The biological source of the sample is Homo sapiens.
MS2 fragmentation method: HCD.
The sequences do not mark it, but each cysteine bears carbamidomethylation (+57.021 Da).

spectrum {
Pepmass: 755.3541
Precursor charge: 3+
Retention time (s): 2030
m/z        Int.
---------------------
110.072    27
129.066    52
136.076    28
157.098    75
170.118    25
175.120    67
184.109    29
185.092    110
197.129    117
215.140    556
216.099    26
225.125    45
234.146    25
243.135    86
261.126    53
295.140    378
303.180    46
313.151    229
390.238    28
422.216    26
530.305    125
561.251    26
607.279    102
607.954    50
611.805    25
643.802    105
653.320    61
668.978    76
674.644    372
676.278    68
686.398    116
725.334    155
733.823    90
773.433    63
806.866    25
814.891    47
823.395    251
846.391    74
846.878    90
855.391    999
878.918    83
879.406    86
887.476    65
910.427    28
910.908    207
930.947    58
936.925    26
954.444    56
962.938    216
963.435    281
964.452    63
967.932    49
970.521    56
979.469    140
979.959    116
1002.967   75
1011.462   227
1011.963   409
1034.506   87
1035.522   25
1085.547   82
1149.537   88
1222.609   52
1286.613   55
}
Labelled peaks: 175.120 -> y1 +R | 303.180 -> y2 +Q | 530.305 -> y4 +NL | 686.398 -> y6 +GV | 773.433 -> y7 +S | 887.476 -> y8 +N | 1034.506 -> y9 +M[Oxidation] | 1149.537 -> y10 +D | 1286.613 -> y11 +H | 643.802 -> y11^2 | 725.334 -> y12^2 +Y | 806.866 -> y13^2 +Y | 855.391 -> y14^2 +P | 962.938 -> y16^2 +SQ | 1011.462 -> y17^2 +P | 674.644 -> y17^3 | 243.135 -> b2 +EI | 611.805 -> y11-CH4SO^2 | 823.395 -> y14-CH4SO^2 | 846.391 -> y14-H2O^2 | 846.878 -> y14-NH3^2 | 910.427 -> y15-H2O^2 | 910.908 -> y15-NH3^2 | 979.469 -> y17-CH4SO^2 | 225.125 -> b2-H2O | 215.140 -> a2 | 157.098 -> internal-GV | 185.092 -> internal-PS | 216.099 -> internal-SQ | 261.126 -> internal-PY | 295.140 -> internal-PSQ-H2O | 313.151 -> internal-PSQ | 561.251 -> internal-PYYH | 676.278 -> internal-PYYHD | 110.072 -> imm(H) | 136.076 -> imm(Y) | 963.435 -> y16^2+i | 1011.963 -> y17^2+i
First choice: EIPSQPYYHDM[Oxidation]NSGVNLQR
Confidence: 0.99
Modifications: oxidation on M11 | Formula: C97H146N28O33S | Precursor error: +3.4 ppm | Intensity explained: 79% | Cleavages seen: 14 of 18 | Precursor neutral mass: 2263.040 Da